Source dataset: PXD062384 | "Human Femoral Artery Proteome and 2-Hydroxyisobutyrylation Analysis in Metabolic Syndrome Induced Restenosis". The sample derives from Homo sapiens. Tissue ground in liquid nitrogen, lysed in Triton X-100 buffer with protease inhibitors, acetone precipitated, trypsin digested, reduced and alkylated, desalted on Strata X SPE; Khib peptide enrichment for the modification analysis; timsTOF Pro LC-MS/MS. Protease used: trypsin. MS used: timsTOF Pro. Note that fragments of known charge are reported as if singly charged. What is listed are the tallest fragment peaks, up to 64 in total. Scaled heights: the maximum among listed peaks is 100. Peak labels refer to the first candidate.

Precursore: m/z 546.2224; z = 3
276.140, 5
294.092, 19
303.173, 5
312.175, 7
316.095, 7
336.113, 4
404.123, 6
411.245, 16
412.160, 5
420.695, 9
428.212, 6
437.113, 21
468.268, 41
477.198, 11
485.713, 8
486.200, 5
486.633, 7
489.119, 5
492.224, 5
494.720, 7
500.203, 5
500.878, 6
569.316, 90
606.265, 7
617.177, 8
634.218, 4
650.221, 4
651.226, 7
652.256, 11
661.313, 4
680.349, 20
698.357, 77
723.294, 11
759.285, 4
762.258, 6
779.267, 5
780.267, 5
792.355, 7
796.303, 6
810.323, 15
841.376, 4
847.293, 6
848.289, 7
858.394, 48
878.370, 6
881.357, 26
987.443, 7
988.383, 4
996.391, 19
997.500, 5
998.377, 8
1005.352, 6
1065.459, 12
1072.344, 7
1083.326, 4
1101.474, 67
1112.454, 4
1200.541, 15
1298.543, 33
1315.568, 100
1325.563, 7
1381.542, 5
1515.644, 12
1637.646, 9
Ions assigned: y11 = 1315.568, y5 = 569.316, y6 = 698.357, y9 = 1101.474, y7 = 858.394, y4 = 468.268, y11-NH3 = 1298.543, b3 = 437.113, y6-H2O = 680.349, a2 = 294.092, y3 = 411.245, y10 = 1200.541, y7-H2O^2 = 420.695, y8-NH3^2 = 485.713, y8 = 987.443, y2 = 312.175, int(VDVN) = 428.212, int(NEC[Carbamidomethyl]) = 404.123, b6+i = 780.267, b6 = 779.267, b5 = 650.221
Top candidate: C[Cysteinyl]VDVNEC[Carbamidomethyl]ETGVHR - high
Formula: C62H101N21O25S3
Calculated monoisotopic mass: 1635.6440 Da
Error: +0.9 ppm
Matched intensity: 65%
Cleavages seen: 10 of 12
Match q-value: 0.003
From protein: Fibulin-2 (FBLN2, P98095)
Protein positions: 856-868
Order not fixed by the main ion series: C1-V2, H12-R13